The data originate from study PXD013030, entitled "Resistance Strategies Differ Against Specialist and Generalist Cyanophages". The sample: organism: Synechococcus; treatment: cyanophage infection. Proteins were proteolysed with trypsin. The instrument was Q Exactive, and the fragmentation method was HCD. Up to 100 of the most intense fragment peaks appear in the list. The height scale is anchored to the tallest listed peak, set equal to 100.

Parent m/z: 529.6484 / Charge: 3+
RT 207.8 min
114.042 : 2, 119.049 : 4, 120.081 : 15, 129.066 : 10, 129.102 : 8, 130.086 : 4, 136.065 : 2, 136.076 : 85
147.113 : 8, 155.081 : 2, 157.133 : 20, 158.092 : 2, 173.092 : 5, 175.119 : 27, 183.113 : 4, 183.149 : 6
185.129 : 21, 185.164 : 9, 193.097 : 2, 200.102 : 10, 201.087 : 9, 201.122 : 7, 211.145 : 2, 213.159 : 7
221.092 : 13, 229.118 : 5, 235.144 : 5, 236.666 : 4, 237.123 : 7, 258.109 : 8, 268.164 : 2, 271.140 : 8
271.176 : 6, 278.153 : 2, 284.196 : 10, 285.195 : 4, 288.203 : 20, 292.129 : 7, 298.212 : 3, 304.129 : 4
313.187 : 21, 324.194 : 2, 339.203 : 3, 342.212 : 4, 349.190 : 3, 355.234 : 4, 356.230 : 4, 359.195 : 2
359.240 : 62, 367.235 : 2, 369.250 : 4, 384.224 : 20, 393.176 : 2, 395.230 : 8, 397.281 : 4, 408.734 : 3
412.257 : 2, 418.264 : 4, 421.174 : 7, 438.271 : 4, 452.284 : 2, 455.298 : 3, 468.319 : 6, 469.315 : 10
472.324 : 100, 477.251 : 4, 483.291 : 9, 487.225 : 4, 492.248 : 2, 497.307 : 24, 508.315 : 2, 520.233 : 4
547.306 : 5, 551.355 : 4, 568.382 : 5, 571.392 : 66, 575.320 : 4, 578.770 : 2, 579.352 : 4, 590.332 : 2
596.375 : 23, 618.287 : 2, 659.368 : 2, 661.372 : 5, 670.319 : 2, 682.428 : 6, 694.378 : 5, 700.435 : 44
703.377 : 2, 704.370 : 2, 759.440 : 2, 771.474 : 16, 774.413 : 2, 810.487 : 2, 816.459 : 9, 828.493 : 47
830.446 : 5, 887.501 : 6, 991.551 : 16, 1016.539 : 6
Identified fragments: 175.119 y(1) +R; 288.203 y(2) +I; 359.240 y(3) +A; 472.324 y(4) +L; 236.666 y(4)^2; 571.392 y(5) +V; 700.435 y(6) +E; 771.474 y(7) +A; 828.493 y(8) +G; 991.551 y(9) +Y; 185.129 b(2) +LA; 313.187 b(3) +Q; 384.224 b(4) +A; 497.307 b(5) +L; 596.375 b(6) +V; 759.440 b(7) +Y; 816.459 b(8) +G; 887.501 b(9) +A; 1016.539 b(10) +E; 158.092 y(1)-NH3; 271.176 y(2)-NH3; 342.212 y(3)-NH3; 455.298 y(4)-NH3; 682.428 y(6)-H2O; 810.487 y(8)-H2O; 579.352 b(6)-NH3; 157.133 a(2); 285.195 a(3); 356.230 a(4); 469.315 a(5); 568.382 a(6); 129.066 int(GA); 173.092 int(AE-CO); 185.164 int(LV-CO); 193.097 int(YG-CO); 200.102 int(AQ); 201.087 int(AE); 201.122 int(EV-CO); 213.159 int(LV); 221.092 int(YG); 229.118 int(EV); 258.109 int(GAE); 271.140 int(AQA); 284.196 int(ALV); 292.129 int(YGA); 298.212 int(LAI); 397.281 int(VLAI); 412.257 int(QALV); 421.174 int(YGAE); 136.076 Y immonium
Rank 1: LAQALVYGAEVLAIR
How sure: very strong
Mods: none; Molecular formula: C73H123N19O20; Precursor mass error: +2.6 ppm; Share of listed intensity explained: 81%; Backbone bonds with an ion: 13 of 14; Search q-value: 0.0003; Precursor neutral mass: 1585.923 Da